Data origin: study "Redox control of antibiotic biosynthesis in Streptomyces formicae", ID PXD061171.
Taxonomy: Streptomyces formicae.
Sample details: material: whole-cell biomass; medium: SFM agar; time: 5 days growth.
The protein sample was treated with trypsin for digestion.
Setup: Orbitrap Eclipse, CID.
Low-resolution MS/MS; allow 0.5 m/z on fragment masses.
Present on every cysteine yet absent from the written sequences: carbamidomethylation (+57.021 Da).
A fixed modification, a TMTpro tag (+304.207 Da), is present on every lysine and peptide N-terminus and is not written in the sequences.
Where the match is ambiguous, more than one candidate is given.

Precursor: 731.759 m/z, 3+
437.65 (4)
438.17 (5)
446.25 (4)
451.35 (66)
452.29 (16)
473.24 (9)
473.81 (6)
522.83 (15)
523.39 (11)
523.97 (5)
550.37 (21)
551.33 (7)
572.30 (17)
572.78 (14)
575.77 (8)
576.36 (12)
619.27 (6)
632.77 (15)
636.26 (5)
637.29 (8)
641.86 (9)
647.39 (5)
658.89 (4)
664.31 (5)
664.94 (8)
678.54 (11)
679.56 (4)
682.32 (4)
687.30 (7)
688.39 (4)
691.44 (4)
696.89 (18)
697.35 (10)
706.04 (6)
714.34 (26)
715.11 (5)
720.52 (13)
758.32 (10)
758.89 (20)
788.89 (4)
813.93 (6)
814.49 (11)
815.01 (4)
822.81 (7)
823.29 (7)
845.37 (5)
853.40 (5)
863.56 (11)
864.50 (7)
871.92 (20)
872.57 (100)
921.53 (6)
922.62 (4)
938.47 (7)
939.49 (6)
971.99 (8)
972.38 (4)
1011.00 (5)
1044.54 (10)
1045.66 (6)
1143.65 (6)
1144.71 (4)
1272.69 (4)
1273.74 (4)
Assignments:
451.35 y1
550.37 y2
678.54 y3
921.53 y5
1044.54 b7
522.83 b7(2+)
1143.65 b8
572.30 b8(2+)
1272.69 b9
758.89 b11(2+)
871.92 b13(2+)
452.29 y1 isotope
551.33 y2 isotope
679.56 y3 isotope
922.62 y5 isotope
1045.66 b7 isotope
1144.71 b8 isotope
1273.74 b9 isotope
Candidate: DLVIEAVVENEQVK (confidence 99%)
Formula: C85[13C]14H167N19[15N]4O31
Calculated monoisotopic mass: 2192.2549 Da
Intensity explained: 35%
Backbone bonds with an ion: 6 of 13
Residues the ladder does not order: D1-V7, N10-E11